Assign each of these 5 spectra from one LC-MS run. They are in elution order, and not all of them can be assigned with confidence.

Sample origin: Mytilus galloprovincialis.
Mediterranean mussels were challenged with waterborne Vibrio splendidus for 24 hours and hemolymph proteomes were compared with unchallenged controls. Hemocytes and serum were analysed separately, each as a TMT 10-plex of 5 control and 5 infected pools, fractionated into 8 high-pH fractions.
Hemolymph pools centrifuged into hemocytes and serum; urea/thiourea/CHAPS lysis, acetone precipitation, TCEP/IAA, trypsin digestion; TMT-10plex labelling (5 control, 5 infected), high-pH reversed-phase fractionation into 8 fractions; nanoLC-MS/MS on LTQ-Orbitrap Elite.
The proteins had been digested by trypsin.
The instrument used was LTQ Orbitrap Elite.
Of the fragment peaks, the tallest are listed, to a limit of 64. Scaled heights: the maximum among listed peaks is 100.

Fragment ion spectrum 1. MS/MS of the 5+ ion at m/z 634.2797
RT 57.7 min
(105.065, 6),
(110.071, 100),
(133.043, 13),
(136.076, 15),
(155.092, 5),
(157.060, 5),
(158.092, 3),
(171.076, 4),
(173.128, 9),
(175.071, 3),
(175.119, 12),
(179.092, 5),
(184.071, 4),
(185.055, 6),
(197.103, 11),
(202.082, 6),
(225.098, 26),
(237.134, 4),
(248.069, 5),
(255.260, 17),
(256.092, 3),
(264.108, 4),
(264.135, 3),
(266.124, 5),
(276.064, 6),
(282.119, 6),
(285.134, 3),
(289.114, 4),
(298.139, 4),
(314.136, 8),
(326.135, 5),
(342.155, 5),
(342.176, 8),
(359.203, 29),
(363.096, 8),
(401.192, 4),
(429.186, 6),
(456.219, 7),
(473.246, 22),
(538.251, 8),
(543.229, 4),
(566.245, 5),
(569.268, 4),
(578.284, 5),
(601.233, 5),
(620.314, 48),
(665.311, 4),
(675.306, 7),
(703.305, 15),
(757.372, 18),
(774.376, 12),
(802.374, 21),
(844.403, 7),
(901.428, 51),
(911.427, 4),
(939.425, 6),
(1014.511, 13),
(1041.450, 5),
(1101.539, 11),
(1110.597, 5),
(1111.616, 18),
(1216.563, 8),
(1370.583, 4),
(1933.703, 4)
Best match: HSHGFHVHQYGDTSNSC(cam)DSLGSHFNPSR
Assignment confidence: 98%
Not ruled out: none in contention
Matched intensity: 78%; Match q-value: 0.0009
Annotated peaks:
110.071 imm(H)
133.043 imm(C(cam))
136.076 imm(Y)
158.092 y1-NH3
175.119 y1
184.071 int SN-H2O
197.103 a2
202.082 int SN
225.098 b2
237.134 int HV
248.069 int SC(cam)
264.108 int SHG-H2O
266.124 int HQ
276.064 int C(cam)D
282.119 int SHG
285.134 int FH
289.114 int SNS
342.155 int HGF
342.176 y3-NH3
359.203 y3
363.096 int SC(cam)D
429.186 int HQY
456.219 y4-NH3
473.246 y4
538.251 a5
566.245 b5
620.314 y5
675.306 a6
703.305 b6
757.372 y6
774.376 a7
802.374 b7
844.403 y7
901.428 y8
939.425 b8
1014.511 y9
1101.539 y10
1216.563 y11

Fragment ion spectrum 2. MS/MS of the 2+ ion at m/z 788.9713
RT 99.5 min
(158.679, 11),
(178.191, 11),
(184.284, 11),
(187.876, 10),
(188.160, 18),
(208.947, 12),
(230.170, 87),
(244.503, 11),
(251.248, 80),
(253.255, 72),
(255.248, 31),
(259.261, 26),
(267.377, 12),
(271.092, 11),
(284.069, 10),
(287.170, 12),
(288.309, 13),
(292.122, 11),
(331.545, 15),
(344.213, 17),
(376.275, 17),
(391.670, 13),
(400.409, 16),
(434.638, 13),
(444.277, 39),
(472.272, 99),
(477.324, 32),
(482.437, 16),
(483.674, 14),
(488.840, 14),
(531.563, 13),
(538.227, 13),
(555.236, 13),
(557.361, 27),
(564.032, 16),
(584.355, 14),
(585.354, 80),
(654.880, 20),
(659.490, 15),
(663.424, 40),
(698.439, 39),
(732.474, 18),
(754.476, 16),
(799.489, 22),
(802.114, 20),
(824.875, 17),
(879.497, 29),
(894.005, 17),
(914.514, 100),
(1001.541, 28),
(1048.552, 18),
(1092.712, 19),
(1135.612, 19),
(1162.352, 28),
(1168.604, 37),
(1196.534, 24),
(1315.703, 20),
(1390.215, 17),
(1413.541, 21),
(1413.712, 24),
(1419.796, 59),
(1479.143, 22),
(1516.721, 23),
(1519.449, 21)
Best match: (tmt)-GGQLITDSVTK(tmt)
Assignment confidence: 75%
Not ruled out: none in contention
Annotated peaks:
230.170 whole tag
344.213 b2
376.275 y1
444.277 a3
472.272 b3
477.324 y2
557.361 a4
585.354 b4
663.424 y4
698.439 b5
799.489 b6
879.497 y6
914.514 b7
1001.541 b8

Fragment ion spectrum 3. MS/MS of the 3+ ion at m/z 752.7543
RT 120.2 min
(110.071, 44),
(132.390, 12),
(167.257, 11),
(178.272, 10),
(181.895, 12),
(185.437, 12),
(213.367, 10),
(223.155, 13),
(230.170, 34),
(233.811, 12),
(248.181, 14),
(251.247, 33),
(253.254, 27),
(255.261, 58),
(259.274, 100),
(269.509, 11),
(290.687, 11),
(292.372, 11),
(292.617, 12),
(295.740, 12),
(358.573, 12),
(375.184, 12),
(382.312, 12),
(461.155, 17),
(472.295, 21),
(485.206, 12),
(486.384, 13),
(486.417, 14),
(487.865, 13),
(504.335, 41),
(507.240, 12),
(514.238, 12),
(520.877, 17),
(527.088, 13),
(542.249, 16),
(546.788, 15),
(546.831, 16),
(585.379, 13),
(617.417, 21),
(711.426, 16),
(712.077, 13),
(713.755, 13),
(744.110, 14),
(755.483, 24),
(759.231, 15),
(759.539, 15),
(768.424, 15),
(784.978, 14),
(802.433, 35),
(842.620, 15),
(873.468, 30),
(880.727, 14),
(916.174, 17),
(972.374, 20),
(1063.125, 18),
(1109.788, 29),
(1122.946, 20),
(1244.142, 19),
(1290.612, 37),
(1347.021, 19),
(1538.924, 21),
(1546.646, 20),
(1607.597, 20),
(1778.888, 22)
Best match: (tmt)-LELGC(cam)ASNSEIVHLQK(tmt)
Assignment confidence: 80%
Not ruled out: none in contention
Annotated peaks:
110.071 imm(H)
230.170 whole tag
472.295 b2
504.335 y2
585.379 b3
617.417 y3
802.433 b5
873.468 b6
1290.612 b10

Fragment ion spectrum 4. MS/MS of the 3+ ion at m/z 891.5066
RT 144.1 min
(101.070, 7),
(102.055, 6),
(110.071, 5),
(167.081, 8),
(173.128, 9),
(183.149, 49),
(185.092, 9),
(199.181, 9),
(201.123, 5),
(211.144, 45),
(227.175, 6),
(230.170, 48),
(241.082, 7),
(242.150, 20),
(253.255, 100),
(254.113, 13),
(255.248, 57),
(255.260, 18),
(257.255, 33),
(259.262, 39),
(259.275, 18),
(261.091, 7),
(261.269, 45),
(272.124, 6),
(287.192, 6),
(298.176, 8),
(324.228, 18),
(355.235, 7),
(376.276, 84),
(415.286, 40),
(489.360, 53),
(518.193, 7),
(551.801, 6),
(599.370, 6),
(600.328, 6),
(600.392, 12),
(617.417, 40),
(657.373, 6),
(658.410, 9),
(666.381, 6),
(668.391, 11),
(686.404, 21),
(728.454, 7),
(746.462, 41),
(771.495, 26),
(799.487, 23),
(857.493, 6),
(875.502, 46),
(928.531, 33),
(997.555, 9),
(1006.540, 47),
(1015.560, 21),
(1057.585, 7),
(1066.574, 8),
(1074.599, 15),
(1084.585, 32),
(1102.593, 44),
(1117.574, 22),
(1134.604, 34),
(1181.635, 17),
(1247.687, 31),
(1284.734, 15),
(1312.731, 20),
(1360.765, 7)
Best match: GK(tmt)PSSIESSPIILQMEEQIK(tmt)
Assignment confidence: 99%
Not ruled out: none in contention
Matched intensity: 75%; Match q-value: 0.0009; Taxon: Mytilus galloprovincialis
Annotated peaks:
101.070 imm(Q)
102.055 imm(E)
167.081 int PS-H2O
173.128 int SI-CO
183.149 int PI-CO
185.092 int PS
199.181 int II-CO
201.123 int SI
211.144 int PI
227.175 int II
230.170 whole tag
242.150 int LQ
254.113 int PSS-H2O
261.091 int ME
272.124 int PSS
298.176 int SPI
324.228 int PII
355.235 int ILQ
376.276 y1
415.286 b2
489.360 y2
518.193 int QMEE
551.801 b9 2+
599.370 b4
600.328 b10 2+
600.392 y3-NH3
617.417 y3
658.410 a5
668.391 b5-H2O
686.404 b5
728.454 y4-H2O
746.462 y4
771.495 a6
799.487 b6
857.493 y5-H2O
875.502 y5
928.531 b7
997.555 b8-H2O
1006.540 y6
1015.560 b8
1074.599 a9
1084.585 b9-H2O
1102.593 b9
1117.574 y7-NH3
1134.604 y7
1181.635 b10-H2O
1247.687 y8
1284.734 a11
1312.731 b11
1360.765 y9

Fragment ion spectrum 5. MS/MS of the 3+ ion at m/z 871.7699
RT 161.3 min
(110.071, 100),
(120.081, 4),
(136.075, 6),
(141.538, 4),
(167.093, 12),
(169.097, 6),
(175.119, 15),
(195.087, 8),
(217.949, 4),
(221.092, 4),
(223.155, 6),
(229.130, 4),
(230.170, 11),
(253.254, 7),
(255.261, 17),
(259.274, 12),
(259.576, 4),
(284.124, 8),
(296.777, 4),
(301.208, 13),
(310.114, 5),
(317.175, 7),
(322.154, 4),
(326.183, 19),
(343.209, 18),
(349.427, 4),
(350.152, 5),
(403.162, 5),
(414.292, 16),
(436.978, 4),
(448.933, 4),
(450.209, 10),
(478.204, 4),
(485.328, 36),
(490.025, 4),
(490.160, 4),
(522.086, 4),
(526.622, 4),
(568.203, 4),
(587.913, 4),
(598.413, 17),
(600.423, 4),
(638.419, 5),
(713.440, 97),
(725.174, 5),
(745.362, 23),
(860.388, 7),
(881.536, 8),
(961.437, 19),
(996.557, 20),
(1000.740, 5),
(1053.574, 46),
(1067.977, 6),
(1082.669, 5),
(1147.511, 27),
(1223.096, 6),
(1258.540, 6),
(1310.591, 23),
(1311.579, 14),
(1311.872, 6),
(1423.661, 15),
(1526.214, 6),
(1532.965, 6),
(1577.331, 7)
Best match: (tmt)-ALAIDPAN(deam)GHIYWTDWSEPAR
Assignment confidence: 90%
Not ruled out: none in contention
Matched intensity: 75%
Annotated peaks:
110.071 imm(H)
136.075 imm(Y)
167.093 int GH-CO
169.097 int PA
175.119 y1
195.087 int GH
229.130 y2-NH3
230.170 whole tag
284.124 int DPA
301.208 b1
310.114 int N(deam)GH
322.154 int YW-CO
326.183 y3-NH3
343.209 y3
350.152 int YW
403.162 int WTD
414.292 b2
478.204 int PAN(deam)GH
485.328 b3
598.413 b4
713.440 b5
745.362 y6
860.388 y7
881.536 b7
961.437 y8
996.557 b8
1053.574 b9
1147.511 y9
1310.591 y10
1423.661 y11